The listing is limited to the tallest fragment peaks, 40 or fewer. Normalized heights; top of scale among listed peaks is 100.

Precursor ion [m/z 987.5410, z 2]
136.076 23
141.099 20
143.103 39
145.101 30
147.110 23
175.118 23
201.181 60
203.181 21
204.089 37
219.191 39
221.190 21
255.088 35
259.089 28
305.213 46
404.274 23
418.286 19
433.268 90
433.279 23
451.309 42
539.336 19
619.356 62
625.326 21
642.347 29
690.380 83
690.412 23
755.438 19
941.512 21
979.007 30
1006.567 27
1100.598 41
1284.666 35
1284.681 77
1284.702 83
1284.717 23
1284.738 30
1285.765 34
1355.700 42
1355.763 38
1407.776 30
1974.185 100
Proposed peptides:
1) [iTRAQ8plex]-QWAPVFGELALGPER (almost certain)
Modifications: an iTRAQ 8-plex tag on the N-terminus
Formula: C85[13C]7H140N23[15N]O24
Theoretical neutral mass: 1973.0678 Da
Matched intensity: 32%
Bonds covered: 7 of 14
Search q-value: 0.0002
Residues the ladder does not order: P4-F6, G7-E8, A10-E14
Fragment assignments: 433.27 -> b(1), 690.38 -> b(3), 1284.70 -> y(12), 619.36 -> b(2), 305.21 -> tag ion, 642.35 -> y(6), 175.12 -> y(1), 941.51 -> y(9), 625.33 -> y(6)-17, 755.44 -> y(7)

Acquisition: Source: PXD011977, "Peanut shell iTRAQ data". Species sampled: Arachis hypogaea. Sample details: run type: fraction series; material: shell; extract: high-pH reversed-phase peptide fraction; itraq channels: mixed treatment conditions. Digestion was done with trypsin. Mass spectrometer: TripleTOF 5600.